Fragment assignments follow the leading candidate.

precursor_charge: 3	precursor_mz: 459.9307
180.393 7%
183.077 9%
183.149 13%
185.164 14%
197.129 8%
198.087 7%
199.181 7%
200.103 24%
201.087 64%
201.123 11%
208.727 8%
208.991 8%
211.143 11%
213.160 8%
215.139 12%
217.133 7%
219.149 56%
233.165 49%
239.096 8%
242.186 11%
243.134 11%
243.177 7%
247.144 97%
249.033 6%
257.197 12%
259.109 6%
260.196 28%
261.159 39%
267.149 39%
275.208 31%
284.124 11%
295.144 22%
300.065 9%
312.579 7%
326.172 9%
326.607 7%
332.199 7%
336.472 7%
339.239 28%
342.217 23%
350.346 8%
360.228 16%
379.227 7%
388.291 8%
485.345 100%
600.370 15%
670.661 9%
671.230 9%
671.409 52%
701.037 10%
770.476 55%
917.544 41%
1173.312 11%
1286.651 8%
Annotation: 275.208: y2 +KK, 388.291: y3 +L, 485.345: y4 +P, 243.177: y4^2, 600.370: y5 +D, 671.409: y6 +A, 770.476: y7 +V, 917.544: y8 +F, 201.087: b2 +AE, 257.197: y2-18, 183.077: b2-18, 284.124: int. ADP, 326.172: int. DPL, 339.239: int. PLK
Best match: AELFFVADPLKK
Match confidence: 99%
Precursor error: -0.1 ppm; Intensity explained: 40%; Bonds covered: 8 of 11; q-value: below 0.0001; Species: Chlorobaculum tepidum; Precursor neutral mass: 1376.770 Da

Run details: The biological material was derived from Chlorobaculum tepidum TLS. Experimental condition: material: whole cell lysate; time: 40 hours post incubation. Proteins were digested with trypsin. Fragmentation mode: HCD.